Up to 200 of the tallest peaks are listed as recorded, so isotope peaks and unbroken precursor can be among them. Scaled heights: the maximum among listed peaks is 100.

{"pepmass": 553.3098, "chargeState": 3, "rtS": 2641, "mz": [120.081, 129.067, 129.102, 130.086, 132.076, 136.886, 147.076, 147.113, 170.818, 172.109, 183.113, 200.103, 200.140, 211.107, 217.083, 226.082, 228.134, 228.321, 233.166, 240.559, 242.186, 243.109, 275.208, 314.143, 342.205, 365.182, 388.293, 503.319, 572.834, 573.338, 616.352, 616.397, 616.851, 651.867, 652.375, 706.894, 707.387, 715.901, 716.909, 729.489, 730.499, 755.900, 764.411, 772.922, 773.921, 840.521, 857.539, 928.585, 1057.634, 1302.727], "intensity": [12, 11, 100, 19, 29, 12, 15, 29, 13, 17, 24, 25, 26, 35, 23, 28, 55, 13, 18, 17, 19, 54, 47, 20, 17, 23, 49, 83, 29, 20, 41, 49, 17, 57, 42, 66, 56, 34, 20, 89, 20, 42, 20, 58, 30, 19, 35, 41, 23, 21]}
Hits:
* INQQENSLTLEKLK 0.90
Precursor mass error: +1.8 ppm
Explained intensity: 38%
Bond coverage: 5 of 13
From protein: Centromere protein F (CENPF, P49454)
Organism: Homo sapiens
Neutral mass: 1656.908 Da
Peak assignments: 129.102 y1-H2O, 130.086 y1-NH3, 147.113 y1, 200.140 a2, 211.107 b2-NH3, 228.134 b2, 242.186 y2-H2O, 388.293 y3, 651.867 y11++, 652.375 y11++ isotope, 706.894 y12-H2O++, 715.901 y12++, 764.411 y13-NH3++, 772.922 y13++, 1302.727 y11

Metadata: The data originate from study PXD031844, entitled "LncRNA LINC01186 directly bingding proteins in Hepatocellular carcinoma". Sample species: Homo sapiens. The study asks which proteins bind the long noncoding RNA LINC01186 (SALIS), which promotes hepatocellular carcinoma. In vitro-transcribed full-length LINC01186 RNA and a control EGFP RNA were used to pull down proteins from HepG2 cell lysate, and the bound proteins were identified by LC-MS/MS. Conditions of this sample: strain: HepG2; material: cell lysate; extract: RNA pulldown, in-gel tryptic digest. The proteins were cleaved with trypsin. Instrument and fragmentation method: Orbitrap Fusion, HCD.